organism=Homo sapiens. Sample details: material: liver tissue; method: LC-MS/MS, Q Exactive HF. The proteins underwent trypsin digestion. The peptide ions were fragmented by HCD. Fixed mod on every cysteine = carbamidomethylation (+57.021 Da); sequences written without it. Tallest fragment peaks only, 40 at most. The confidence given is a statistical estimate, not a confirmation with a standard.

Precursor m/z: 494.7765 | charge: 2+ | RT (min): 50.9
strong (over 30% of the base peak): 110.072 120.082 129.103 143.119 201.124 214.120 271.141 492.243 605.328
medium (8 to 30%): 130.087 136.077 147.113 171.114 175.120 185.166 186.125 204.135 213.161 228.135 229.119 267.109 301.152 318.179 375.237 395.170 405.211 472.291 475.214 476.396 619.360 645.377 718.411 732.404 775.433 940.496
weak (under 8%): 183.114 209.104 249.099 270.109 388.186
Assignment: (carb)-GLGIISSNGK (0.99)
Protein: Cytochrome P450 2C8 (CYP2C8, P10632) | Organism: Homo sapiens | Observed mass: 987.538 Da | Order not fixed by the main ion series: G1-L2
Matched peaks: 147.113 (y1+) | 204.135 (y2+) | 318.179 (y3+) | 405.211 (y4+) | 492.243 (y5+) | 605.328 (y6+) | 718.411 (y7+) | 775.433 (y8+) | 214.120 (b2+) | 271.141 (b3+) | 129.103 (y1-H2O+) | 130.087 (y1-NH3+) | 301.152 (y3-NH3+) | 388.186 (y4-NH3+) | 475.214 (y5-NH3+) | 186.125 (a2+) | 143.119 (internal-LG-CO) | 171.114 (internal-LG) | 183.114 (internal-IS-H2O) | 201.124 (internal-IS)